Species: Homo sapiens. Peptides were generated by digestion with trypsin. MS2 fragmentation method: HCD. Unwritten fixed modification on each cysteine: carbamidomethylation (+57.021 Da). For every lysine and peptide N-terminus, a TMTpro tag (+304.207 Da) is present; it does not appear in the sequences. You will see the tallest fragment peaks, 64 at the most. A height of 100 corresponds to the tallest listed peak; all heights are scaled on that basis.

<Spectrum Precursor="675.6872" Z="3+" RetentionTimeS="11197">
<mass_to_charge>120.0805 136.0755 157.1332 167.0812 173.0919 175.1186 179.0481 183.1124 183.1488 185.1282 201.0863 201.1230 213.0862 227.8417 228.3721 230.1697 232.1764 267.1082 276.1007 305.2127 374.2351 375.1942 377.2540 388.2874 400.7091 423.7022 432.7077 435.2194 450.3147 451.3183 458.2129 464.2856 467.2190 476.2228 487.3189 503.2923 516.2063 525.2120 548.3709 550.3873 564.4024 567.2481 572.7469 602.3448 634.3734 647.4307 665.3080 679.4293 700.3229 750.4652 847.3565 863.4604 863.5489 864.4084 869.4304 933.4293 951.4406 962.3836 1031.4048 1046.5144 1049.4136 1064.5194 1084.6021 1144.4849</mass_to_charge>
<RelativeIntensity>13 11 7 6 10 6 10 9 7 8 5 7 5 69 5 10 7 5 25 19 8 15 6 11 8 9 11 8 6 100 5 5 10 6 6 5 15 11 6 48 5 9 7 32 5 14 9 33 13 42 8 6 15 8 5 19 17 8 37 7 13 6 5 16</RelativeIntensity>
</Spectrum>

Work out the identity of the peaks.
451.3183 y1; 550.3873 y2; 750.4652 y4; 1031.4048 b6-H2O; 679.4293 y3; 602.3448 b3-H3PO4; 305.2127 cleaved tag; 951.4406 b6-H3PO4; 1144.4849 b7-H2O; 863.5489 y5; 1049.4136 b6; 700.3229 b3; 173.0919 AE-CO internal; 183.1124 SI-H2O internal; 185.1282 IA internal; 864.4084 b5-H3PO4; 962.3836 b5; 847.3565 b4; 201.1230 SI internal; 157.1332 IA-CO internal; 487.3189 b2-H3PO4; 1064.5194 b7-H3PO4; 201.0863 AE internal

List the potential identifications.
S(ph)LDM(ox)DSIIAEVK
Probability correct: 0.99

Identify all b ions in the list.
b3, b4, b5 and b6.

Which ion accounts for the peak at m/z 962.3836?
The ion b5 accounts for m/z 962.3836: the first 5 residues (SLDMD), charge 1+.